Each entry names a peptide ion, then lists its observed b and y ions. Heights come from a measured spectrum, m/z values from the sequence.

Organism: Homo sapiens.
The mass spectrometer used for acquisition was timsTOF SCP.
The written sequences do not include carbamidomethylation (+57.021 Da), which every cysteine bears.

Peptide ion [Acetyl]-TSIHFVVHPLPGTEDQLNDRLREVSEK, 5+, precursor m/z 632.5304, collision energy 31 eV
530.782	100 "b9++"
993.498	94 "y17++"
481.241	73 "b4"
430.745	65 "y7++"
865.937	57 "y14++"
727.377	37 "b6"
826.446	34 "b7"
587.324	16 "b10++"

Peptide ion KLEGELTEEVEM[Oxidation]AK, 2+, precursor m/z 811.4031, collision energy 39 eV
428.250	100 "b4"
851.382	72 "y7"
722.339	71 "y6"
952.429	70 "y8"
371.229	66 "b3"
670.377	65 "b6"
557.293	61 "b5"
771.425	60 "b7"
365.185	58 "y3"
1251.577	56 "y11"
593.296	50 "y5"
900.467	42 "b8"

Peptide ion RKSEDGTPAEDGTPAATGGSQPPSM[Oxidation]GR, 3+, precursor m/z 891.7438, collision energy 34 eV
788.372	100 "y7"
665.314	82 "y14++"
536.257	70 "b10++"
1329.622	66 "y14"
1007.459	61 "b21++"
545.751	60 "y11++"
932.425	57 "y9"
673.326	50 "b6"
792.368	49 "b16++"
943.430	49 "b20++"
660.313	40 "y6"
563.261	38 "y5"
593.770	29 "b11++"
774.374	28 "b7"
1243.555	6 "b12"

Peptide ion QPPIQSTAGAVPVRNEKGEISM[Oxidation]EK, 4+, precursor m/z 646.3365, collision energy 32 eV
718.364	100 "y12++"
966.496	85 "y18++"
668.830	84 "y11++"
816.425	84 "y14++"
766.891	76 "y13++"
880.452	67 "b9"
915.973	67 "y17++"
1010.012	64 "y19++"
1074.042	63 "y20++"
851.943	57 "y15++"
809.371	52 "y7"
436.255	51 "b4"
423.191	49 "y3"
951.489	48 "b10"
564.314	45 "b5"
880.454	45 "y16++"
623.307	38 "y5"
823.431	36 "b8"
823.436	31 "b16++"
915.995	8 "b18++"

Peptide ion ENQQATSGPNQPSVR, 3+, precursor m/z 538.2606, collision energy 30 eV
458.272	100 "y4"
427.728	33 "y8++"
471.244	20 "y9++"
1042.528	19 "y10"
361.219	18 "y3"
372.151	18 "b3"
742.366	17 "y14++"
521.767	15 "y10++"
500.210	14 "b4"
586.331	14 "y5"
941.480	14 "y9"
797.426	13 "y7"
854.448	12 "y8"
1027.444	12 "b10"
672.295	11 "b6"
816.348	9 "b8"
700.374	9 "y6"
229.640	7 "y4++"
759.327	7 "b7"
571.247	7 "b5"
685.345	6 "y13++"

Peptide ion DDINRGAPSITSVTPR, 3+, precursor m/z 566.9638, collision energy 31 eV
660.367	100 "y6"
742.348	99 "b7"
559.320	86 "y5"
420.204	81 "b8++"
860.484	69 "y8"
839.401	68 "b8"
926.433	65 "b9"
678.373	65 "y13++"
272.172	50 "y2"
472.288	49 "y4"
479.272	47 "y9++"
570.786	46 "b11++"
792.429	45 "y15++"
734.915	44 "y14++"
614.289	43 "b5"
373.219	39 "y3"
463.720	39 "b9++"
458.188	37 "b4"
714.360	35 "b14++"
1227.596	33 "b12"
671.311	33 "b6"
1140.564	28 "b11"
957.536	25 "y9"
773.452	22 "y7"
280.164	18 "y5++"
1039.517	4 "b10"